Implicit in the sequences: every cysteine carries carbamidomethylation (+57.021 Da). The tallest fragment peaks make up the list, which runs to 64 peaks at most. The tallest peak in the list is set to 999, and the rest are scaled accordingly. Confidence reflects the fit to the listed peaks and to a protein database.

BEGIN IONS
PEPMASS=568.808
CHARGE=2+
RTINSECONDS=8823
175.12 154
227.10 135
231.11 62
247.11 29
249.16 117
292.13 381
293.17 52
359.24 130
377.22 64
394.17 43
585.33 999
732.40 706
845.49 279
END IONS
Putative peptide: AGYLFPEIAR
Probability: 99%
Not ruled out: none
Molecular formula: C54H81N13O14
Explained intensity: 90%
Bonds covered: 5 of 9
Precursor neutral mass: 1135.601 Da
Order not fixed by the main ion series: A1-Y3, P6-E7, I8-A9
Peak assignments:
* 585.33 = y5
* 732.40 = y6
* 292.13 = b3
* 845.49 = y7
* 175.12 = y1
* 227.10 = PE internal
* 359.24 = y3
* 293.17 = y5++

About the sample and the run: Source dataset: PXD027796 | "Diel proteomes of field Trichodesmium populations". Field populations of the nitrogen-fixing cyanobacterium Trichodesmium were sampled over a diel cycle in the subtropical Atlantic to follow day-night oscillations of the proteome. Colonies were collected in biological triplicate at several time points, and the study asks how photosynthesis and nitrogen fixation can occur together during the day. Experimental condition: organism: Trichodesmium; material: colonies of mixed morphology; setting: open ocean surface, subtropical Atlantic; extract: SDS protein extract, tryptic digest. Digestion enzyme: trypsin. The mass spectrometer was Q Exactive HF.